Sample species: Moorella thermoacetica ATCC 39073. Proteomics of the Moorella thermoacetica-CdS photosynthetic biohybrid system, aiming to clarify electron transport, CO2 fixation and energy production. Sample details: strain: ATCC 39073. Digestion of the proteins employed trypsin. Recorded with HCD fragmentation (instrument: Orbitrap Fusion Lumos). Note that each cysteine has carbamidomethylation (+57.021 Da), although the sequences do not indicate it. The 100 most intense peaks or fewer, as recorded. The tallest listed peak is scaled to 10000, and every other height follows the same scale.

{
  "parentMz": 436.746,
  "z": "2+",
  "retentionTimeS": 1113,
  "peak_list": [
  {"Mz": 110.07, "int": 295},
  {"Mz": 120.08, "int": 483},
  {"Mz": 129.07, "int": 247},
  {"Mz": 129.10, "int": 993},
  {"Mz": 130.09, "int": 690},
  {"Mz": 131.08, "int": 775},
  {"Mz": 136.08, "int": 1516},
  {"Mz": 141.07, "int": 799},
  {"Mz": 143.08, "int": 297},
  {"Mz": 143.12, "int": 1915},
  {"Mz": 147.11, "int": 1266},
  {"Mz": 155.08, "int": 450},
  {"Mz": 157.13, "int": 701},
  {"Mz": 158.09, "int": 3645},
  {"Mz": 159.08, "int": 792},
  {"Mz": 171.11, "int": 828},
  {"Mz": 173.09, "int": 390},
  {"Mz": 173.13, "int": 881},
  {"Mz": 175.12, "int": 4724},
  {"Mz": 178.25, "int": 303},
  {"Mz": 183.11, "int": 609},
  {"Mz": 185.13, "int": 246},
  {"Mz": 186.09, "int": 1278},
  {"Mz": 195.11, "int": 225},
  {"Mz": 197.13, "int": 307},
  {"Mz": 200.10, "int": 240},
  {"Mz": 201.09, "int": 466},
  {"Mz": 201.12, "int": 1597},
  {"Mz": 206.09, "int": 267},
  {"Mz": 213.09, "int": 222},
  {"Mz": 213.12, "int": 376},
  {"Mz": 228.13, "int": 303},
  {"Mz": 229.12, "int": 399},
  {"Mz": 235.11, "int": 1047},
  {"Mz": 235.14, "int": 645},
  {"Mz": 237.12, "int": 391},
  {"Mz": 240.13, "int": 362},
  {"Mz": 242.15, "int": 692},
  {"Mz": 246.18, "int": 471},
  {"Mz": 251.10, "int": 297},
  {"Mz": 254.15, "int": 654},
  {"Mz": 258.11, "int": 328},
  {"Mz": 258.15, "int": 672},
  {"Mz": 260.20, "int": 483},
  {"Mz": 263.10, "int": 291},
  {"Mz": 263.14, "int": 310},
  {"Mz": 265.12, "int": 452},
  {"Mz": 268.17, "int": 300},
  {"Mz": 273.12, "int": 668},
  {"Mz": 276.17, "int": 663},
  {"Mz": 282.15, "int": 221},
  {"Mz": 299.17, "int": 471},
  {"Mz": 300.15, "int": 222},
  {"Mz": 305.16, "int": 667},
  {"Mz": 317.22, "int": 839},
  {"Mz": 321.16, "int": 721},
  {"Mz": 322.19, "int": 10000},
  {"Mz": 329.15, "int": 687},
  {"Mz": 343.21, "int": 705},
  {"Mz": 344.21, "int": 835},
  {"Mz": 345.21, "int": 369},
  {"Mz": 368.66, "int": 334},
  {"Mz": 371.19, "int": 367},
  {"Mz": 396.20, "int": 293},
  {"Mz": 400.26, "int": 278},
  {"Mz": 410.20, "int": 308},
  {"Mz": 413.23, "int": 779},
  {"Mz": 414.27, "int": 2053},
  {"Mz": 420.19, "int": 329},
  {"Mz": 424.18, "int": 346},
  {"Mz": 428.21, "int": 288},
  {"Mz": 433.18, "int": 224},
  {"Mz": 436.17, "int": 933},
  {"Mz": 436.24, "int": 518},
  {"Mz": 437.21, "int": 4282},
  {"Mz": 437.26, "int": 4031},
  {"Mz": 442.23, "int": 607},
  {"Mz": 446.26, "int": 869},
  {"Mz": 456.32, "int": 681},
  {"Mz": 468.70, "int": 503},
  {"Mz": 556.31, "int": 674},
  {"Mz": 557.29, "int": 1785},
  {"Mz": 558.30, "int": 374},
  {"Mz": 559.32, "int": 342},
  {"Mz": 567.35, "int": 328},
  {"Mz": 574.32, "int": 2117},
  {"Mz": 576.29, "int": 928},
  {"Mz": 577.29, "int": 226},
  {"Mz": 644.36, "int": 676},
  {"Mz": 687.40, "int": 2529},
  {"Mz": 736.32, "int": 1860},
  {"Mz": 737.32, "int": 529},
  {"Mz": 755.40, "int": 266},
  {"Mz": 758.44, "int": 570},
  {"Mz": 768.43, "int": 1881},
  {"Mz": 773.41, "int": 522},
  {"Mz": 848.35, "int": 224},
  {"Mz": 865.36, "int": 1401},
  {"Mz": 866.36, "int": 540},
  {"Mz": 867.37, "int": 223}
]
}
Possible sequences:
#1 NAIQEAVK 0.99
Modifications: none
Matched intensity: 24%
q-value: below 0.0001
Neutral mass: 871.477 Da
Interpreted peaks: {"158.09": "a2", "687.40": "y6", "574.32": "y5", "557.29": "y5-NH3", "186.09": "b2", "147.11": "y1", "129.10": "y1-H2O", "446.26": "y4", "317.22": "y3", "130.09": "y1-NH3", "329.15": "int QEA", "556.31": "y5-H2O", "442.23": "int AIQE", "758.44": "y7", "299.17": "b3", "246.18": "y2", "558.30": "y5-NH3+i", "371.19": "int IQE", "410.20": "b4-NH3", "428.21": "int QEAV", "300.15": "int EAV", "282.15": "b3-NH3"}